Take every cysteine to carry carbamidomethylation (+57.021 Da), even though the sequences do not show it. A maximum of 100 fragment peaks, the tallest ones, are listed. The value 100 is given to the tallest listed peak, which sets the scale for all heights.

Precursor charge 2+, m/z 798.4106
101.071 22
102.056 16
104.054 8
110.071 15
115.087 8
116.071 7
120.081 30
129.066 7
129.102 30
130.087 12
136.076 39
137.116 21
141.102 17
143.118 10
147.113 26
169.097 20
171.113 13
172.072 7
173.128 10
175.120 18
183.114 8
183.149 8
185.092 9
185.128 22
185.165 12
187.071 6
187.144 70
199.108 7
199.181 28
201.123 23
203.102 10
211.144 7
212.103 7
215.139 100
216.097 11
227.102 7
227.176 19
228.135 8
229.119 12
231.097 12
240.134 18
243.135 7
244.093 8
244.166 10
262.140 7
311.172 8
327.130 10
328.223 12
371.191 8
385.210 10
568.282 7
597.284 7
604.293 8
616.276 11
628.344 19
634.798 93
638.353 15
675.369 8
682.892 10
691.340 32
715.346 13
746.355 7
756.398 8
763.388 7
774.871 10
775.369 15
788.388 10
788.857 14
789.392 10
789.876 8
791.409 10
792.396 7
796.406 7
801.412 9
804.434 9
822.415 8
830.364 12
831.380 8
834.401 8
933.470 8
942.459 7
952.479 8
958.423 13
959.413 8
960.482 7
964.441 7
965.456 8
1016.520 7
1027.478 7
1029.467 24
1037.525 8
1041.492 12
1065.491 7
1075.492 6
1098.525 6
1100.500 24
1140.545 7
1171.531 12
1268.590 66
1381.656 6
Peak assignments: 616.276 = y4+, 715.346 = y5+ +V, 830.364 = y6+ +D, 958.423 = y7+ +Q, 1029.467 = y8+ +A, 1100.500 = y9+ +A, 1171.531 = y10+ +A, 1268.590 = y11+ +P, 634.798 = y11++, 1381.656 = y12+ +L, 691.340 = y12++, 215.139 = b2+ +TI, 328.223 = b3+ +L, 187.144 = a2+, 789.392 = precursor-H2O++, 240.134 = internal PAA, 311.172 = internal PAAA, 101.071 = immonium Q, 136.076 = immonium Y
Matches:
- TILPAAAQDVYYRD	99%
PTMs: none; Chemical formula: C72H110N18O23; Precursor error: +4.7 ppm; Observed mass: 1594.807 Da

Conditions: The origin of the sample is Homo sapiens. Recorded for this sample: material: breast tumour tissue (FFPE) spiked with super-SILAC mix. Spectra were acquired by HCD fragmentation.